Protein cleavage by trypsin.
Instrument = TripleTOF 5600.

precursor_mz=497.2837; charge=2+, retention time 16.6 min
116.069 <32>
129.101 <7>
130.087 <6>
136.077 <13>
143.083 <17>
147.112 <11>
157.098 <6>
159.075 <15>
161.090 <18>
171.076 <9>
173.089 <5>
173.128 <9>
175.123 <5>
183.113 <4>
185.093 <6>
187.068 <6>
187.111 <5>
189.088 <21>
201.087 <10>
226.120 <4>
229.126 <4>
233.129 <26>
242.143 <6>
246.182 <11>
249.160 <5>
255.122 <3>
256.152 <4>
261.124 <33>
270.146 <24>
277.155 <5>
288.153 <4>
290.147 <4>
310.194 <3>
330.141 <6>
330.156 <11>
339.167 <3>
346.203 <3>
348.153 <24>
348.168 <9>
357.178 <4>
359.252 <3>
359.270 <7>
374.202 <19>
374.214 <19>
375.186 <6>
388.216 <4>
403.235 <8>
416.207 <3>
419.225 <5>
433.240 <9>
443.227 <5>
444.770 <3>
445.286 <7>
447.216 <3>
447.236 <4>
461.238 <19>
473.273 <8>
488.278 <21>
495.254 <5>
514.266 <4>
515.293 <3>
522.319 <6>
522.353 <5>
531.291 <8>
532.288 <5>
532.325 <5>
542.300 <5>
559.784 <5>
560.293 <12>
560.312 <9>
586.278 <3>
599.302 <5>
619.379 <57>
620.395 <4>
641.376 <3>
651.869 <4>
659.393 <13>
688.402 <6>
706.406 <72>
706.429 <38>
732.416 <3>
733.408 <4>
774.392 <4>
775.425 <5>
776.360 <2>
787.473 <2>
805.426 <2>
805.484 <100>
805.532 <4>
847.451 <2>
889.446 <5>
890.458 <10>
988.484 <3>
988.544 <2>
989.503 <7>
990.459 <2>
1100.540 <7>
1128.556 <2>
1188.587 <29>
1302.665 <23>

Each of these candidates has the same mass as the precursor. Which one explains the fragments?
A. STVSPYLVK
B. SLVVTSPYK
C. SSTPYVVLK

Selected: A, STVSPYLVK.

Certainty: 0.99
What each peak is:
mz,ion
805.484,y7+
706.406,y6+
619.379,y5+
270.146,b3-H2O+
348.153,int SPY
488.278,precursor-H2O++
189.088,b2+
461.238,int SPYL
161.090,a2+
136.077,imm. Y
246.182,y2+
147.112,y1+
171.076,b2-H2O+
473.273,int PYLV
359.270,y3+
129.101,y1-H2O+
522.319,y4+
688.402,y6-H2O+
130.087,y1-NH3+
375.186,b4+
288.153,b3+
357.178,b4-H2O+
310.194,y5++
444.770,y8-H2O++
787.473,y7-H2O+
847.451,b8+